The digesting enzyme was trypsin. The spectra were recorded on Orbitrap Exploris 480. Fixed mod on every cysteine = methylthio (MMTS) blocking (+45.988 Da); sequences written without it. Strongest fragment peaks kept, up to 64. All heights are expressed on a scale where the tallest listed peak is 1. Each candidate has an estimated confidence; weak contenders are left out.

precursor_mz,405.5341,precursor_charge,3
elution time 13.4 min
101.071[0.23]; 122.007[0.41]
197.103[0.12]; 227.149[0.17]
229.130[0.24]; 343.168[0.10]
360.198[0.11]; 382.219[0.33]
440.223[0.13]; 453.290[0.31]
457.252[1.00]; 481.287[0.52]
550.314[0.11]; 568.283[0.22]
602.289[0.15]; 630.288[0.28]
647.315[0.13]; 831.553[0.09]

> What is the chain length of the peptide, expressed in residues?
It has 11 residues.

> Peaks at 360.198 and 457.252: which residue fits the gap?
The step is 97.054; proline (P) has residue mass 97.053 and matches it.

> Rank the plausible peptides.
GRPAVCQPQGR (prob. 99%)

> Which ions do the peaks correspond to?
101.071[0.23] imm(Q); 122.007[0.41] ?
197.103[0.12] b2-NH3; 227.149[0.17] ?
229.130[0.24] y4(2+); 343.168[0.10] y3-NH3
360.198[0.11] y3; 382.219[0.33] b4
440.223[0.13] y4-NH3; 453.290[0.31] a5
457.252[1.00] y4; 481.287[0.52] b5
550.314[0.11] ?; 568.283[0.22] y5-NH3
602.289[0.15] a6; 630.288[0.28] b6
647.315[0.13] ?; 831.553[0.09] ?

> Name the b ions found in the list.
b4, b5 and b6.

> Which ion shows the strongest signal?
The peak at m/z 457.252 belongs to y4, i.e. the last 4 residues (PQGR), charge 1+.